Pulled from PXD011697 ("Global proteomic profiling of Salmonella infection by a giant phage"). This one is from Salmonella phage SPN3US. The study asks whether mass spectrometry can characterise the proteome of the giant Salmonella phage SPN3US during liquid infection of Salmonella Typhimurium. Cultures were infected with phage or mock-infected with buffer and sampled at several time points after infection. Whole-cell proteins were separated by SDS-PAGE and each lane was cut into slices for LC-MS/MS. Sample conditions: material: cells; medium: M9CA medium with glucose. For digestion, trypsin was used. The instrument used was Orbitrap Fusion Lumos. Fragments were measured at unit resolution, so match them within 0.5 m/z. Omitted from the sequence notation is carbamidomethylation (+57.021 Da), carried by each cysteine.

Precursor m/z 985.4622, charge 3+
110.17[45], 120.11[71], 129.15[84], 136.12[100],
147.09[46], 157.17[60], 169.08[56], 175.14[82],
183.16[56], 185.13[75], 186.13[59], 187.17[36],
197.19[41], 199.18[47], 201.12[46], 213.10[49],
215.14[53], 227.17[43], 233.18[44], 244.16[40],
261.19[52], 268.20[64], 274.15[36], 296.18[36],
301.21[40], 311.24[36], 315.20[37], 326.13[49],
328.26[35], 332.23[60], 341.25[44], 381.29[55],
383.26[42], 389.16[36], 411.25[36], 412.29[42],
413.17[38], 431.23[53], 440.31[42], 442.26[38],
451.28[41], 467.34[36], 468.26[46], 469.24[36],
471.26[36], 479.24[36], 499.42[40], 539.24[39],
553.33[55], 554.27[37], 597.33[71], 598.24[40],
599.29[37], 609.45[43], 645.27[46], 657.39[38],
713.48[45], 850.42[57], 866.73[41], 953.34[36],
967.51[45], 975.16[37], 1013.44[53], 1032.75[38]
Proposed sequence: SPTYTLVEPYALDNM(ox)MVYHFDLYR (30%); or SPTYTLVEPYAIDNM(ox)MVYHFDLYR (30%); or SPTYTLVEPYALDNMM(ox)VYHFDLYR (30%)
Observed mass: 2953.365 Da
Ions assigned (first sequence): 110.17 Imm-H, 120.11 Imm-F, 136.12 Imm-Y, 157.17 a2 or y1-H2O, 175.14 y1, 185.13 b2, 451.28 y3, 713.48 y5, 850.42 y6, 1013.44 y7, 1032.75 y16(2+)